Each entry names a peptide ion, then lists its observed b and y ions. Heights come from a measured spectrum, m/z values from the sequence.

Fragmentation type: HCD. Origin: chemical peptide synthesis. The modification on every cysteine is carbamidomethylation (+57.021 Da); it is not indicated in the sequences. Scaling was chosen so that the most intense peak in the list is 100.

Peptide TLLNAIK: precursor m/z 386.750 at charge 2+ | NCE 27
[147.113 7] "y1+"
[215.139 20] "b2+"
[260.197 7] "y2+"
[331.234 7] "y3+"
[336.226 2] "y6++"
[445.277 14] "y4+"
[558.361 100] "y5+"
[671.445 14] "y6+"

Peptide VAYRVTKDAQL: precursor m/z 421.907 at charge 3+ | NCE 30
[132.102 18] "y1+"
[171.113 22] "b2+"
[260.160 4] "y2+"
[331.198 2] "y3+"
[465.772 2] "y8++"
[467.261 4] "b8++"
[490.277 7] "b4+"
[502.780 4] "b9++"
[547.304 46] "y9++"
[566.809 2] "b10++"
[574.320 64] "y5+"
[582.822 100] "y10++"
[675.367 2] "y6+"
[690.393 5] "b6+"
[774.436 1] "y7+"
[818.488 2] "b7+"

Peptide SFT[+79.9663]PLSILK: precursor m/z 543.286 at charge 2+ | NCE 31
[147.113 22] "y1+"
[235.108 25] "b2+"
[260.197 11] "y2+"
[335.729 20] "y6++"
[373.281 6] "y3+"
[416.122 16] "b3+"
[460.313 19] "y4+"
[499.770 4] "y8++"
[573.397 12] "y5+"
[670.450 100] "y6+"
[851.464 8] "y7+"